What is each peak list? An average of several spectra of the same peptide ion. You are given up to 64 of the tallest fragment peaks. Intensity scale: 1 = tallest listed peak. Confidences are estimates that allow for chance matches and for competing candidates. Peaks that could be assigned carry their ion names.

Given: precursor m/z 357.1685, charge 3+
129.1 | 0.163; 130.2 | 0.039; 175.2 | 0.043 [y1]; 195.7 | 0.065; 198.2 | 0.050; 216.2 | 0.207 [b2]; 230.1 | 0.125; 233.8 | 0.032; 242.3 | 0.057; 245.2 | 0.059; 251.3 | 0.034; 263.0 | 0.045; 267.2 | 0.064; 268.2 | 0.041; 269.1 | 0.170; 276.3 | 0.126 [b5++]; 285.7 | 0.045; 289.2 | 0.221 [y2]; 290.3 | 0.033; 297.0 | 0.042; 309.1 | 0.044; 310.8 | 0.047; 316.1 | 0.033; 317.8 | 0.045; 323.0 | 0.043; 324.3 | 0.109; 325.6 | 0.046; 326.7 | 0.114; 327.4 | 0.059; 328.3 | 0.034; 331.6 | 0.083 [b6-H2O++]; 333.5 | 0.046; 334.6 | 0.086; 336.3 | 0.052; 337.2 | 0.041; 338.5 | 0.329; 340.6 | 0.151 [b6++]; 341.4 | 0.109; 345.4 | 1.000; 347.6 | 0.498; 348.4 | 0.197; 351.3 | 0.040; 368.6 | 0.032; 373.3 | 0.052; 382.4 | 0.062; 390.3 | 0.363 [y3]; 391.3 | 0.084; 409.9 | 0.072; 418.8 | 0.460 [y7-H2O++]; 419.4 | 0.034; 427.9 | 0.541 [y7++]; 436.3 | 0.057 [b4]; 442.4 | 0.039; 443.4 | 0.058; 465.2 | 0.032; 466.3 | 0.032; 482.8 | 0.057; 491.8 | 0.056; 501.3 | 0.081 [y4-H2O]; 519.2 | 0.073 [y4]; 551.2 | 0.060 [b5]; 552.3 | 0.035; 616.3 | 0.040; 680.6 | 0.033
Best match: SKYGDETNR (almost certain)
Modified residues: none
Elemental formula: C43H68N14O18
Bonds covered: 6 of 8
Protein match: Ferrienterobactin receptor (fepA, P05825)
Organism: Escherichia coli
Order taken from the database: S1-K2, Y3-G4

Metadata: Taxonomy: Escherichia coli. Peptides were fragmented with CID. Fragment m/z values are accurate only to about 0.5.